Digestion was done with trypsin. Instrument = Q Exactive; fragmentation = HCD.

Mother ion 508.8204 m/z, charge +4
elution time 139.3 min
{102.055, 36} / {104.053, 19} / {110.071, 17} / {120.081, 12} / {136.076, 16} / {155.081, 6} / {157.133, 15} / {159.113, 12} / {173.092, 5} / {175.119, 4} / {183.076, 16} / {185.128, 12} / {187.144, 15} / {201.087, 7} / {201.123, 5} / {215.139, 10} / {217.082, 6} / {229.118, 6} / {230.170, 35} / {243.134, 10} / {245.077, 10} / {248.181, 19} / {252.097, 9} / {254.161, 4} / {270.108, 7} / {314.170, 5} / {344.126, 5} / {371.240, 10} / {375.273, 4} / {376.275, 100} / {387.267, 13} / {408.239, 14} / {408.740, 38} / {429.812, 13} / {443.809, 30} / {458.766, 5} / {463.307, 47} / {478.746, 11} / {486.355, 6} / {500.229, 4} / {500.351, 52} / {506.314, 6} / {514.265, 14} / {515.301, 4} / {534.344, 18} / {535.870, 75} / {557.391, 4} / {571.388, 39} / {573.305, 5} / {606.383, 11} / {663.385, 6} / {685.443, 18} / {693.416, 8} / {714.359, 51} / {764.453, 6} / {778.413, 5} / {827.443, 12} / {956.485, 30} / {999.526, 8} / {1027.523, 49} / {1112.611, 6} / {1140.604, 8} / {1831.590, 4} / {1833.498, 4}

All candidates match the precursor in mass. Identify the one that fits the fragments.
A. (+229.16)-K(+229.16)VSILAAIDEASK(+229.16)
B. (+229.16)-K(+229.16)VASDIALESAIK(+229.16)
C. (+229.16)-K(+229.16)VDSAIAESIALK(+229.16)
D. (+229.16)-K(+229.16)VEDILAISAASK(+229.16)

(+229.16)-K(+229.16)VSILAAIDEASK(+229.16), labeled A. Matched ions (b and y): 11 for A, 2 for B, 1 for C and 3 for D.

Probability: 99%
Fragment assignments: 102.055 imm(E), 230.170 whole tag, 376.275 y1, 387.267 b3²⁺, 443.809 b4²⁺, 463.307 y2, 500.351 b5²⁺, 534.344 y3, 535.870 b6²⁺, 571.388 b7²⁺, 663.385 y4, 685.443 b9²⁺, 778.413 y5